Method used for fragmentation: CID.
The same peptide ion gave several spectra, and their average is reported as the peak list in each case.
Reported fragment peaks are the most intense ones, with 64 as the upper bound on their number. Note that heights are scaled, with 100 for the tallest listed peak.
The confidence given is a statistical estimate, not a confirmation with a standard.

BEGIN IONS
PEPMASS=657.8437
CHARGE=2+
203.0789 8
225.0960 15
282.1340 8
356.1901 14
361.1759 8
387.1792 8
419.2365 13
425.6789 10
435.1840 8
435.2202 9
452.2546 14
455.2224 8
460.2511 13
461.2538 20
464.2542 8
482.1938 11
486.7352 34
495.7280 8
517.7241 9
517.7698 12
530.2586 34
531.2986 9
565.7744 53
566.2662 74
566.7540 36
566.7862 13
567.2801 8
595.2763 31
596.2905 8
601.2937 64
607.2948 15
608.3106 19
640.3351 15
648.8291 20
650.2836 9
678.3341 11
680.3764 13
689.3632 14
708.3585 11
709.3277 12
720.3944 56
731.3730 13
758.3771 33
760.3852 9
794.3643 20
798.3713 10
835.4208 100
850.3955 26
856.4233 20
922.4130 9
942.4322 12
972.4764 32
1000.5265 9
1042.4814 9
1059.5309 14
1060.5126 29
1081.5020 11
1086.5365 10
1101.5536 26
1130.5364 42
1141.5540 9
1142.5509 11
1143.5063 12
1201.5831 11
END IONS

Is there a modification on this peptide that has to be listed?
No modifications to list.

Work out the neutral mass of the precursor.
Subtract 1.00728 from the m/z and multiply the result by 2: 1313.673 Da.

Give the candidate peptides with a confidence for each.
LAASHDLFVADR (99%)

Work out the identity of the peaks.
m/z 361.1759: y3
m/z 460.2511: y4
m/z 720.3944: y6
m/z 835.4208: y7
m/z 972.4764: y8
m/z 486.7352: y8 2+
m/z 530.2586: y9 2+
m/z 1130.5364: y10
m/z 565.7744: y10 2+
m/z 1201.5831: y11
m/z 601.2937: y11 2+
m/z 595.2763: b6
m/z 708.3585: b7
m/z 1042.4814: y9-NH3
m/z 567.2801: a6
m/z 648.8291: parent-H2O 2+
m/z 225.0960: int. SH
m/z 566.2662: y10 2+ M+1